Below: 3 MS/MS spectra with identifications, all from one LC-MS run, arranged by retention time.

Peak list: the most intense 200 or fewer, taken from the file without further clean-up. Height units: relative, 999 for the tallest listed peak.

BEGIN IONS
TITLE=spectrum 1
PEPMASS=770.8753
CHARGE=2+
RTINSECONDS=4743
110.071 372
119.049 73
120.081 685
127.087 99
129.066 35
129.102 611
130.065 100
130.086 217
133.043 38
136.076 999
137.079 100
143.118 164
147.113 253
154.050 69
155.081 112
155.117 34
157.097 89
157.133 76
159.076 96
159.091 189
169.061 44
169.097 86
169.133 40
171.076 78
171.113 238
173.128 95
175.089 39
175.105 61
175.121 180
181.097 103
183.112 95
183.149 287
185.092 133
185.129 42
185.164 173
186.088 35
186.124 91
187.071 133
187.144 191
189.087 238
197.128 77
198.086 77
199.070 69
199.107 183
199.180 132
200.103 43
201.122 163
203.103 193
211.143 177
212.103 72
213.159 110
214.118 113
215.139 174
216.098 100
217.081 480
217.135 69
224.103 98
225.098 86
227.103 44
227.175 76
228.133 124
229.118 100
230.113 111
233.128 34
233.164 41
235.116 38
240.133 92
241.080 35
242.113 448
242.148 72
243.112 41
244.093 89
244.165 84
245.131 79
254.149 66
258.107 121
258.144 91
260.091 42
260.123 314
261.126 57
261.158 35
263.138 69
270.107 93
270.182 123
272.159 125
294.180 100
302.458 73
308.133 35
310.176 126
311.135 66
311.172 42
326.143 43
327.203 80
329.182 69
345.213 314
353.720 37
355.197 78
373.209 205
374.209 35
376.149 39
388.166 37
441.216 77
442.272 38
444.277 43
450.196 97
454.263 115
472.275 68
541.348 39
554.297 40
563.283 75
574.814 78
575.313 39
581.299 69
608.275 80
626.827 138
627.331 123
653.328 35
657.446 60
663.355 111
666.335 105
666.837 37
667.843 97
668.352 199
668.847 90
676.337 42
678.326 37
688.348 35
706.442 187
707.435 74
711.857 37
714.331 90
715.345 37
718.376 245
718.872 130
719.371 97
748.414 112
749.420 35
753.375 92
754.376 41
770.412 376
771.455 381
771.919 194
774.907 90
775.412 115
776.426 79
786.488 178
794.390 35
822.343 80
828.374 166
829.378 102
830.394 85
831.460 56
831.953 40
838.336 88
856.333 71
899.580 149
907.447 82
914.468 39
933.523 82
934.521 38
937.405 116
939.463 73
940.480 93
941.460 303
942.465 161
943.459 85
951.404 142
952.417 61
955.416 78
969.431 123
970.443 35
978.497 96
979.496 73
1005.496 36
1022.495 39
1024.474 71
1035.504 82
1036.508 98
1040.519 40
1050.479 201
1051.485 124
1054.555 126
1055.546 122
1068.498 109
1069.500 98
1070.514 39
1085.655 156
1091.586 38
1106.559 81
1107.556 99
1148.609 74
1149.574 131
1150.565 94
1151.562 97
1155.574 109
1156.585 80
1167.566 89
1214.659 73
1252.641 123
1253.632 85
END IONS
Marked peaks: 147.113 (y(1) +K) | 310.176 (y(2) +Y) | 441.216 (y(3) +M) | 554.297 (y(4) +L) | 714.331 (y(5) +C[Carbamidomethyl]) | 828.374 (y(6) +N) | 941.460 (y(7) +L) | 1252.641 (y(10) +PTL) | 626.827 (y(10)²⁺) | 187.071 (b(2) +EG) | 129.102 (y(1)-H2O) | 130.086 (y(1)-NH3) | 169.061 (b(2)-H2O) | 270.107 (b(3)-H2O) | 581.299 (b(6)-H2O) | 969.431 (b(9)-NH3) | 159.076 (a(2)) | 260.123 (a(3)) | 388.166 (internal-LNC[Carbamidomethyl]) | 133.043 (immonium C(cam)) | 136.076 (immonium Y) | 137.079 (immonium Y isotope) | 261.126 (a(3) isotope) | 627.331 (y(10)²⁺ isotope) | 829.378 (y(6) isotope) | 942.465 (y(7) isotope) | 970.443 (b(9)-NH3 isotope)
Putative IDs:
1. EGTPTLLNC[Carbamidomethyl]LMYK as its M+1 isotope 90%
Backbone bonds with an ion: 9 of 12
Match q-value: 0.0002
Residues whose order the peaks leave open: E1-G2, P4-L6

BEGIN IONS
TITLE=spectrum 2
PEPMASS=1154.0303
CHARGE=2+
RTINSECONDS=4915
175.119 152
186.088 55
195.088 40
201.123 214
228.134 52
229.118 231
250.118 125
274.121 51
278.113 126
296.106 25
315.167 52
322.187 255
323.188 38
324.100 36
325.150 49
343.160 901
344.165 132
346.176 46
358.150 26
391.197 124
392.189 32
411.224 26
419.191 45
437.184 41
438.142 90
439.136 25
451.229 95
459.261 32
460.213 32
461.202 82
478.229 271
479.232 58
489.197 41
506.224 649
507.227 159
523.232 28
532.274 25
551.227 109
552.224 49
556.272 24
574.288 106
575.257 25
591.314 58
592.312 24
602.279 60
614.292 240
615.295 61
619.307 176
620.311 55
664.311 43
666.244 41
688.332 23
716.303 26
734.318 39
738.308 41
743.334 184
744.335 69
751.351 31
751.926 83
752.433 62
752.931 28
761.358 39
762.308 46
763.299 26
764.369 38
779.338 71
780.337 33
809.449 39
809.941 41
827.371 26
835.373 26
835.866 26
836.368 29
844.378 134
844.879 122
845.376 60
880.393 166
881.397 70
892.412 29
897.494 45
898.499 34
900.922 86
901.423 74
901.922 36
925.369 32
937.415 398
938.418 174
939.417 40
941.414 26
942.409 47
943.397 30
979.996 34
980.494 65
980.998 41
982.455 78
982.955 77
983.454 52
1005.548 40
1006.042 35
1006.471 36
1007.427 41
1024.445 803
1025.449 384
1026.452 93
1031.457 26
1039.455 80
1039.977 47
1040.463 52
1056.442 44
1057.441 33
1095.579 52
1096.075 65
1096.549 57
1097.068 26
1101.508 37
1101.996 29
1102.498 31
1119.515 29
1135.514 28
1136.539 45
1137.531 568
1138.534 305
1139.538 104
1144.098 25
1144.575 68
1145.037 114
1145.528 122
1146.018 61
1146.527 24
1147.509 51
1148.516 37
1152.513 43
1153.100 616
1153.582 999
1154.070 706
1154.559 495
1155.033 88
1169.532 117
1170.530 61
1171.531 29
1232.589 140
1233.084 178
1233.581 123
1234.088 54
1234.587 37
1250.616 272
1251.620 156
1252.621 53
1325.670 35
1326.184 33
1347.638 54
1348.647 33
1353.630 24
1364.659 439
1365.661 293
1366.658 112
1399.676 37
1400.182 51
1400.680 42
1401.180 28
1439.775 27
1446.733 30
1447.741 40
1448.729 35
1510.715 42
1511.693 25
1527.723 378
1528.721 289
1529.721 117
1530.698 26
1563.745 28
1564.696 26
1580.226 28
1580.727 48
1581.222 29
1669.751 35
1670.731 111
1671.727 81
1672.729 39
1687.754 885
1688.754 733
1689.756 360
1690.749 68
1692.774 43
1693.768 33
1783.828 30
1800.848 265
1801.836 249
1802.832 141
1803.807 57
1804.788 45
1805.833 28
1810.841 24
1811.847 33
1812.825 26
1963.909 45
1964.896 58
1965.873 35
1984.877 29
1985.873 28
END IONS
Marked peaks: 175.119 (y(1) +R) | 322.187 (y(2) +F) | 451.229 (y(3) +E) | 614.292 (y(4) +Y) | 743.334 (y(5) +E) | 880.393 (y(6) +H) | 937.415 (y(7) +G) | 1024.445 (y(8) +S) | 1137.531 (y(9) +L) | 1250.616 (y(10) +L) | 1364.659 (y(11) +N) | 1527.723 (y(12) +Y) | 764.369 (y(12)²⁺) | 1687.754 (y(13) +C[Carbamidomethyl]) | 844.378 (y(13)²⁺) | 1800.848 (y(14) +I) | 900.922 (y(14)²⁺) | 1963.909 (y(15) +Y) | 982.455 (y(15)²⁺) | 229.118 (b(2) +DL) | 343.160 (b(3) +N) | 506.224 (b(4) +Y) | 619.307 (b(5) +I) | 779.338 (b(6) +C[Carbamidomethyl]) | 942.409 (b(7) +Y) | 1056.442 (b(8) +N) | 1169.532 (b(9) +L) | 1692.774 (b(14)) | 1984.877 (b(16) +YE) | 1007.427 (y(8)-NH3) | 1119.515 (y(9)-H2O) | 1347.638 (y(11)-NH3) | 1669.751 (y(13)-H2O) | 1670.731 (y(13)-NH3) | 835.373 (y(13)-H2O²⁺) | 892.412 (y(14)-NH3²⁺) | 325.150 (b(3)-H2O) | 489.197 (b(4)-NH3) | 602.279 (b(5)-NH3) | 762.308 (b(6)-NH3) | 925.369 (b(7)-NH3) | 201.123 (a(2)) | 315.167 (a(3)) | 478.229 (a(4)) | 591.314 (a(5)) | 195.088 (internal-GH) | 228.134 (internal-LN) | 250.118 (internal-NY-CO) | 274.121 (internal-IC[Carbamidomethyl]) | 278.113 (internal-NY) | 296.106 (internal-C[Carbamidomethyl]Y-CO) | 324.100 (internal-C[Carbamidomethyl]Y) | 391.197 (internal-LNY) | 437.184 (internal-YIC[Carbamidomethyl]) | 438.142 (internal-C[Carbamidomethyl]YN) | 551.227 (internal-NYIC[Carbamidomethyl]) | 323.188 (y(2) isotope) | 344.165 (b(3) isotope) | 479.232 (a(4) isotope) | 507.227 (b(4) isotope) | 592.312 (a(5) isotope) | 615.295 (y(4) isotope) | 620.311 (b(5) isotope) | 744.335 (y(5) isotope) | 780.337 (b(6) isotope) | 844.879 (y(13)²⁺ isotope) | 845.376 (y(13)²⁺ 2nd isotope) | 881.397 (y(6) isotope) | 901.423 (y(14)²⁺ isotope) | 901.922 (y(14)²⁺ 2nd isotope) | 938.418 (y(7) isotope) | 939.417 (y(7) 2nd isotope) | 982.955 (y(15)²⁺ isotope) | 983.454 (y(15)²⁺ 2nd isotope) | 1025.449 (y(8) isotope) | 1026.452 (y(8) 2nd isotope) | 1057.441 (b(8) isotope) | 1138.534 (y(9) isotope) | 1139.538 (y(9) 2nd isotope) | 1170.530 (b(9) isotope) | 1171.531 (b(9) 2nd isotope) | 1251.620 (y(10) isotope) | 1252.621 (y(10) 2nd isotope) | 1348.647 (y(11)-NH3 isotope) | 1365.661 (y(11) isotope) | 1366.658 (y(11) 2nd isotope) | 1528.721 (y(12) isotope) | 1529.721 (y(12) 2nd isotope) | 1671.727 (y(13)-NH3 isotope) | 1672.729 (y(13)-NH3 2nd isotope) | 1688.754 (y(13) isotope) | 1689.756 (y(13) 2nd isotope) | 1690.749 (y(13) 3rd isotope) | 1693.768 (b(14) isotope) | 1964.896 (y(15) isotope) | 1985.873 (b(16) isotope)
Putative IDs:
1. DLNYIC[Carbamidomethyl]YNLLSGHEYEFR as its M+1 isotope 99%
Backbone bonds with an ion: 16 of 17
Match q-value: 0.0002
Residues whose order the peaks leave open: D1-L2

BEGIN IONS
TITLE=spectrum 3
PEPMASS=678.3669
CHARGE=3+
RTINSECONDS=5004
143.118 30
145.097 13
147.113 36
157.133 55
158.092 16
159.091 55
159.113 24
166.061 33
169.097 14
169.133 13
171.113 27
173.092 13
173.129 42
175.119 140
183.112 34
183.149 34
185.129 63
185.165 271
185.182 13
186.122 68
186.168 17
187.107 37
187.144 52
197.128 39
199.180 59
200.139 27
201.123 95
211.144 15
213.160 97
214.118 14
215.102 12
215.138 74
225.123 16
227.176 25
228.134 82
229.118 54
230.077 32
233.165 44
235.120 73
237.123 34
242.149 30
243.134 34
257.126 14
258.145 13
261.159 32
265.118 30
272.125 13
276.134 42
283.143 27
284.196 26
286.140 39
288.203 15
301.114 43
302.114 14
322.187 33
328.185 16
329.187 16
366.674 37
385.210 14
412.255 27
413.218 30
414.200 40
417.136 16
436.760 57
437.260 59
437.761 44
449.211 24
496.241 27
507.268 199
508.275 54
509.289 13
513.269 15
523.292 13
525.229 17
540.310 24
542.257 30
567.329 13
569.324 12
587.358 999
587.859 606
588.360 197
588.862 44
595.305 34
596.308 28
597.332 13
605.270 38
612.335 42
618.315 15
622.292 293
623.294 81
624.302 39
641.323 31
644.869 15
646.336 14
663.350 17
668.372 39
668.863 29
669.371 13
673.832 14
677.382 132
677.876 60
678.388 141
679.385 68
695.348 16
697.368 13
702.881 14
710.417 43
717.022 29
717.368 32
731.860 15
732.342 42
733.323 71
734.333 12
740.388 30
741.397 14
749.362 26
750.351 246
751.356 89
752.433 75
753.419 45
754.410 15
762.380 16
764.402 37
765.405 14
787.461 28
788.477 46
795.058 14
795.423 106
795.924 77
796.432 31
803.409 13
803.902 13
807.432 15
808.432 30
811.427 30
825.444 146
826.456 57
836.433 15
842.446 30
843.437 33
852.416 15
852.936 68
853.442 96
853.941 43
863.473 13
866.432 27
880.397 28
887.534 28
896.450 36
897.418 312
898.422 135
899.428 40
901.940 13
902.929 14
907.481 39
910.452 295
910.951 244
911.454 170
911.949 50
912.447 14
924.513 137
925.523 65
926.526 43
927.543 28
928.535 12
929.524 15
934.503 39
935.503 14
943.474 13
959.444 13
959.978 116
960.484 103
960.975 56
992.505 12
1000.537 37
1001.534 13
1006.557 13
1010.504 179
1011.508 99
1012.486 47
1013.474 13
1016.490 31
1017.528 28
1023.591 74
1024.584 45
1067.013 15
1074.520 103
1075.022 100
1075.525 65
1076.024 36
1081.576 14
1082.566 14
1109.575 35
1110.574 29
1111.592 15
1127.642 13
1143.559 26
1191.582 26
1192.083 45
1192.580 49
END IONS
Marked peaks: 175.119 (y(1) +R) | 322.187 (y(2) +F) | 507.268 (y(4) +GQ) | 622.292 (y(5) +N[Deamidated]) | 750.351 (y(6) +Q) | 897.418 (y(7) +F) | 449.211 (y(7)²⁺) | 1010.504 (y(8) +I) | 1109.575 (y(9) +V) | 811.427 (y(14)²⁺) | 185.129 (b(2) +AL) | 284.196 (b(3) +V) | 412.255 (b(4) +Q) | 540.310 (b(5) +Q) | 597.332 (b(6) +G) | 710.417 (b(7) +I) | 825.444 (b(8) +D) | 924.513 (b(9) +V) | 1023.591 (b(10) +V) | 158.092 (y(1)-NH3) | 605.270 (y(5)-NH3) | 733.323 (y(6)-NH3) | 880.397 (y(7)-NH3) | 866.432 (y(15)-H2O²⁺) | 523.292 (b(5)-NH3) | 807.432 (b(8)-H2O) | 907.481 (b(9)-NH3) | 1006.557 (b(10)-NH3) | 157.133 (a(2)) | 286.140 (internal-GID) | 301.114 (internal-QN[Deamidated]G) | 328.185 (internal-IDV) | 385.210 (internal-GIDV) | 414.200 (internal-QGID) | 302.114 (internal-QN[Deamidated]G isotope) | 508.275 (y(4) isotope) | 623.294 (y(5) isotope) | 624.302 (y(5) 2nd isotope) | 734.333 (y(6)-NH3 isotope) | 751.356 (y(6) isotope) | 898.422 (y(7) isotope) | 899.428 (y(7) 2nd isotope) | 925.523 (b(9) isotope) | 926.526 (b(9) 2nd isotope) | 1011.508 (y(8) isotope) | 1110.574 (y(9) isotope)
Putative IDs:
1. ALVQQGIDVVIFQN[Deamidated]GQFR 99%
Precursor mass error: +2.3 ppm
Backbone bonds with an ion: 15 of 17
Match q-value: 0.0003
Residues whose order the peaks leave open: A1-L2, G15-Q16

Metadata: The sample comes from Nasonia vitripennis. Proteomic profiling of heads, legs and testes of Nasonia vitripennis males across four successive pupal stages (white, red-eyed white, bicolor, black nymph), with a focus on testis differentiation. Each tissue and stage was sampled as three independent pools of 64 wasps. The enzyme used for digestion was trypsin. Mass spectrometer used: Q Exactive HF.